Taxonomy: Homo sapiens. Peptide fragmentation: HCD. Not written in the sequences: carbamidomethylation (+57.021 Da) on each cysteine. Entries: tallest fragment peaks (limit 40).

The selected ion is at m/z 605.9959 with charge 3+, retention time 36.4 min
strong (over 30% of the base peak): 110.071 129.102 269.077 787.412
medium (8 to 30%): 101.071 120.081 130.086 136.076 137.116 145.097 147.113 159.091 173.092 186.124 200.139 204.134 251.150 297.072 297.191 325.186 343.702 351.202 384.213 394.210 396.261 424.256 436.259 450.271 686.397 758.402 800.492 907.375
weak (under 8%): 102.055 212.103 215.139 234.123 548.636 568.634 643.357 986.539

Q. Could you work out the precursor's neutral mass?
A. From (m/z − 1.00728) × 3 we get 1814.966 Da.

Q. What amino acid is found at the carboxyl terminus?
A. It is lysine (K).

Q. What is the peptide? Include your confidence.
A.
  TAKTEWLDGKHVVFGK, probability 99%

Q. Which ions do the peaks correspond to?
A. 129.102 y1-H2O; 110.071 imm. H; 145.097 a2; 120.081 imm. F; 147.113 y1; 351.202 y3; 204.134 y2; 130.086 y1-NH3; 758.402 y13²⁺; 173.092 b2; 343.702 y6²⁺; 686.397 y6; 186.124 y2-H2O; 159.091 imm. W; 436.259 y8²⁺; 450.271 y4; 548.636 y14³⁺; 102.055 imm. E; 643.357 y11²⁺; 986.539 y9